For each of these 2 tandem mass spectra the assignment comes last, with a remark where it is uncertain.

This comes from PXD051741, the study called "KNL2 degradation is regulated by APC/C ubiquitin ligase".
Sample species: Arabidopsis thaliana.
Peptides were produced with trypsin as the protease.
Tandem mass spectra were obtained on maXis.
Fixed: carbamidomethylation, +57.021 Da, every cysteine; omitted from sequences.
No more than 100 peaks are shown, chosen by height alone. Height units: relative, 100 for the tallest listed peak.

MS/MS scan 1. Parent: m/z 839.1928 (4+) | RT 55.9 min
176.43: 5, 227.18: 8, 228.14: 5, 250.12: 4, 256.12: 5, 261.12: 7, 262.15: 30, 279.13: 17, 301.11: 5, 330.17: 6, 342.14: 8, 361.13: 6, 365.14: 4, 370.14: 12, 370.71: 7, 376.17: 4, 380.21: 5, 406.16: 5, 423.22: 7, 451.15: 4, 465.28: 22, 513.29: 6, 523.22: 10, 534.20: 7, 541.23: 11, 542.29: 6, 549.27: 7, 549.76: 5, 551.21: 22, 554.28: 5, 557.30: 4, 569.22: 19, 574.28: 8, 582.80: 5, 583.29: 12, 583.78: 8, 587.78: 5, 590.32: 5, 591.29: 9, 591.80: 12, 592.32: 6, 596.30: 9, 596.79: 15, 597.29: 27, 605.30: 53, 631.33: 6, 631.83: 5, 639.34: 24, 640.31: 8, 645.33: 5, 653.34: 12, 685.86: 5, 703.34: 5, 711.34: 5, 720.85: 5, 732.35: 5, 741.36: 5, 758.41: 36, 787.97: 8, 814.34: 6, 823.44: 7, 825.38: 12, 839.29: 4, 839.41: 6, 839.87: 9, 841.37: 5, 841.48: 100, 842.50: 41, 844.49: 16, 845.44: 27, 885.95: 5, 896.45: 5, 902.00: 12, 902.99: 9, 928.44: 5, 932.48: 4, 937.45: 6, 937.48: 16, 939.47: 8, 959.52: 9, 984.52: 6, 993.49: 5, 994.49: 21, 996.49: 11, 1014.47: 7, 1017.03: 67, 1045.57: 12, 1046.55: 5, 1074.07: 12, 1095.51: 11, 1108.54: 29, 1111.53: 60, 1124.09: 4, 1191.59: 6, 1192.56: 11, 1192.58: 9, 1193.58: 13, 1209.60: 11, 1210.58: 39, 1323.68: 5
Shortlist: no reliable match

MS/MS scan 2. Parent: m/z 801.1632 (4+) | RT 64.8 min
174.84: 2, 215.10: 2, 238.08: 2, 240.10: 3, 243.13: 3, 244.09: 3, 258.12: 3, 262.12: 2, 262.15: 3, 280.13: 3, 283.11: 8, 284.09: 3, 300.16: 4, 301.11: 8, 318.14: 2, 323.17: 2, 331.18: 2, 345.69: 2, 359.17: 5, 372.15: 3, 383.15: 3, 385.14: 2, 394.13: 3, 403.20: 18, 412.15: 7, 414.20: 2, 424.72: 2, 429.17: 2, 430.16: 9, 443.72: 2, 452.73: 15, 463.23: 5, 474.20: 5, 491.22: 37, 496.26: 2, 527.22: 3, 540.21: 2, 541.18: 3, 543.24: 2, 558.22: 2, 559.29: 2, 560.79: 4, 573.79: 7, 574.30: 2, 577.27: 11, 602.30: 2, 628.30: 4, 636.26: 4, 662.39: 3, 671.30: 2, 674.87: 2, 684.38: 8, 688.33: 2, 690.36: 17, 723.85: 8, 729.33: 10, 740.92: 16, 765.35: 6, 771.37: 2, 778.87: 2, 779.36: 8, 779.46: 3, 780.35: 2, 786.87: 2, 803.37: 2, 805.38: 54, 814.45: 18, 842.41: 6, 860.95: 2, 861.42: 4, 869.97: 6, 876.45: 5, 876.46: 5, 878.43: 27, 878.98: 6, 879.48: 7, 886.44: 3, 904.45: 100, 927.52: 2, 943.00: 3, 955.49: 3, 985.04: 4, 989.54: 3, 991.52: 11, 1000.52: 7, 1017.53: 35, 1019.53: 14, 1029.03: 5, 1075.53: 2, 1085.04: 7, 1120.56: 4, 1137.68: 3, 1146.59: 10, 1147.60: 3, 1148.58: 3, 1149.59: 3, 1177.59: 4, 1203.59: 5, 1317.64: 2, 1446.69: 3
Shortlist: no confident match